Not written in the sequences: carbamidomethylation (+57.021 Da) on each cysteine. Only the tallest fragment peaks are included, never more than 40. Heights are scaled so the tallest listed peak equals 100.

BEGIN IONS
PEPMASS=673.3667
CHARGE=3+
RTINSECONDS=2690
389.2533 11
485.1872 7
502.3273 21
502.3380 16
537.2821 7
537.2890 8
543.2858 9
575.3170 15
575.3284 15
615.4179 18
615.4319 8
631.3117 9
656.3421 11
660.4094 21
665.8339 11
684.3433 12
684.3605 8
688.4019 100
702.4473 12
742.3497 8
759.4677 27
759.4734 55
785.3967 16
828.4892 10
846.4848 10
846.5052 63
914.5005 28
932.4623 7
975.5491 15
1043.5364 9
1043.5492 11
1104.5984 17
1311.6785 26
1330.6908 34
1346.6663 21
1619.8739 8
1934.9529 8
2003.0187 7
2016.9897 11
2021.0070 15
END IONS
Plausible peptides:
#1 KAEVFLPEQ(deam)ESGSLILTR (prob. 0.99)
Cleavages seen: 10 of 17 | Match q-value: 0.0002 | Residues whose order the peaks leave open: K1-F5, P7-E8, L16-R18
Annotated peaks:
ion	m/z
y3	389.2533
int. PEQ(deam)E	485.1872
y4	502.3380
b5	575.3170
y5	615.4179
a6	660.4094
y12++	665.8339
b6	688.4019
y6	702.4473
y7	759.4734
y8-H2O	828.4892
y8	846.5052
b8	914.5005
y9	975.5491
b9	1043.5364
y10	1104.5984
y12	1330.6908

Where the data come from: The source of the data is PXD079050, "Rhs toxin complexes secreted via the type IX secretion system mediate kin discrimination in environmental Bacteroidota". Origin (species): Chryseobacterium nematophagum. Sample details: material: culture supernatant (secreted proteins); time: overnight culture; extract: TCA precipitation. Peptides were generated by digestion with trypsin. What were the spectra measured on? timsTOF HT.